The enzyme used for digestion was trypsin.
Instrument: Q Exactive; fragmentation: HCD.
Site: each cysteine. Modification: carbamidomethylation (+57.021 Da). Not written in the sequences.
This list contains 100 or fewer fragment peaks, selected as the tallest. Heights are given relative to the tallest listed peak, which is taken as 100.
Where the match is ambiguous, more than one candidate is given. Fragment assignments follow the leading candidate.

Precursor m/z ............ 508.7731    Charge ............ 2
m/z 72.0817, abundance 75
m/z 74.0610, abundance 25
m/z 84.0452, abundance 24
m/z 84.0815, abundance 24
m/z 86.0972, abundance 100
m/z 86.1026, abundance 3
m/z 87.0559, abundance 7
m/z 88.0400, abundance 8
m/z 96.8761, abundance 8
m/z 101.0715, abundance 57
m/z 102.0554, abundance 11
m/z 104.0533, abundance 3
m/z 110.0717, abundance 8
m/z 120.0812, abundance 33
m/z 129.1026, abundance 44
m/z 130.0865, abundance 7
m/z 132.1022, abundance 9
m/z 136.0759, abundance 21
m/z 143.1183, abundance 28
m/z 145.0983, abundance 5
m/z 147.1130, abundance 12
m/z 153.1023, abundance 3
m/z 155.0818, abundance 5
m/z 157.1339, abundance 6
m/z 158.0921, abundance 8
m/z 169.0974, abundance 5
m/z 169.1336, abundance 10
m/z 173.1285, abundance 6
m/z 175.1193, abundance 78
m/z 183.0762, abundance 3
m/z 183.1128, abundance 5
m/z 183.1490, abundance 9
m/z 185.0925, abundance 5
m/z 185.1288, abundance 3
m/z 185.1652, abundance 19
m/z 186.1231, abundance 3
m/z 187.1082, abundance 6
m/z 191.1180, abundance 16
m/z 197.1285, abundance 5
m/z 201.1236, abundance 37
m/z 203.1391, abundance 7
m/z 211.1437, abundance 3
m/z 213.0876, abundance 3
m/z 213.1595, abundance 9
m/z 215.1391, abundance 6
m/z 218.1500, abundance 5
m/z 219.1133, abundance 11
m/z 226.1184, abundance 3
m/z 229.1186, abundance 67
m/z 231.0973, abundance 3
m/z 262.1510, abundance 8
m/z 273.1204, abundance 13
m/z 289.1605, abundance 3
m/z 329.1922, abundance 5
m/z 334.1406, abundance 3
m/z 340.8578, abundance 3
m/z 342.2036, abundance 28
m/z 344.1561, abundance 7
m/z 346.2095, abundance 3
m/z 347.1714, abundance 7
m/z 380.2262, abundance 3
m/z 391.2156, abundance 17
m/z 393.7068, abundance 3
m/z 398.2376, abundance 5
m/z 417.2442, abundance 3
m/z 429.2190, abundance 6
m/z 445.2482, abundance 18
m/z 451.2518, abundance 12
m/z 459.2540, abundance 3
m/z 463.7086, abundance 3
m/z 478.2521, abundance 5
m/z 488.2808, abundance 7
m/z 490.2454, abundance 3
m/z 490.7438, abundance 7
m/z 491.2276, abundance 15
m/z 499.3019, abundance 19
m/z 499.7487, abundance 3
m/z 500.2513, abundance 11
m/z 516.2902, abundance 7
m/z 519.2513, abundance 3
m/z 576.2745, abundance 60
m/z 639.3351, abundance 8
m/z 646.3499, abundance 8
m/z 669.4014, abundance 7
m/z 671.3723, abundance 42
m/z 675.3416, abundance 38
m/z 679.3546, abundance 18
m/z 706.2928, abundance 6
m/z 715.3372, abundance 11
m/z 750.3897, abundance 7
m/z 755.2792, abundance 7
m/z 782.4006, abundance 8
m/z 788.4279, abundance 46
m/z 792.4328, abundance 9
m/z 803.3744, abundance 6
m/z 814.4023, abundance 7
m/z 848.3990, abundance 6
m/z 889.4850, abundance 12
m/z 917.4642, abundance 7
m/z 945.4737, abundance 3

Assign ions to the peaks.
mz,ion
86.0972,imm(L/I)
175.1193,y1
72.0817,imm(V)
229.1186,b2
576.2745,y5
101.0715,imm(Q)
788.4279,y7
675.3416,y6
201.1236,a2
342.2036,b3
84.0452,imm(E-H2O)
185.1652,internal LV-CO
102.0554,imm(E)
213.1595,internal LV
262.1510,y2
158.0921,y1-NH3
917.4642,y8
398.2376,internal LVGQ
519.2513,y4

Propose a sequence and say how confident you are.
VELVGQESR, probability 99%

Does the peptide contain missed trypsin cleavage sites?
The peptide contains none.

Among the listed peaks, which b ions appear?
b2 and b3.